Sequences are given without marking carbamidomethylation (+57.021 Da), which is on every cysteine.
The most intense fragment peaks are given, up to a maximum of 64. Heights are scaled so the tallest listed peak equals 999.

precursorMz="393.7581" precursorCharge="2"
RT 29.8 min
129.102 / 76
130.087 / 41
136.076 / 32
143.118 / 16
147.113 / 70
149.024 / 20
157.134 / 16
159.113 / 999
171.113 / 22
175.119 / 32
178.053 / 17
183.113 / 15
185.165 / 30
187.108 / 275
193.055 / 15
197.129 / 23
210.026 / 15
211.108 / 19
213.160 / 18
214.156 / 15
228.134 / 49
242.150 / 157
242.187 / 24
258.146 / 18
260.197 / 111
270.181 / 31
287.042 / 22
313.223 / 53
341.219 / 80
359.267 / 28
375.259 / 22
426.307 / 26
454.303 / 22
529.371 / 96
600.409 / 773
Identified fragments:
| m/z | ion |
|---|---|
| 147.113 | y1 |
| 260.197 | y2 |
| 359.267 | y3 |
| 529.371 | y5 |
| 600.409 | y6 |
| 187.108 | b2 |
| 258.146 | b3 |
| 129.102 | y1-18 |
| 130.087 | y1-17 |
| 242.187 | y2-18 |
| 159.113 | a2 |
| 143.118 | internal VA-28 |
| 171.113 | internal VA |
| 185.165 | internal LV-28 |
| 213.160 | internal LV |
| 228.134 | internal VAG |
| 242.150 | internal AGL |
| 270.181 | internal GLV |
| 341.219 | internal VAGL |
Call: SVAGLVLK
Confidence: very strong, 99%
PTMs: none
Calculated mass: 785.5011 Da
Precursor error: +0.7 ppm
Matched intensity: 89%
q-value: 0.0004
Source protein: Transportin (tnpo, Q55CQ7)
Order not shown by the fragments: S1-V2, G4-L5

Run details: The sample was taken from Dictyostelium discoideum. Sample details: strain: AX3; genotype: wild type; treatment: immunoprecipitation with anti-O-Ser-fucose antibody; extract: anti-FOS immunoprecipitate. Proteolytic enzyme: trypsin. Spectra were recorded on Q Exactive Plus using HCD fragmentation.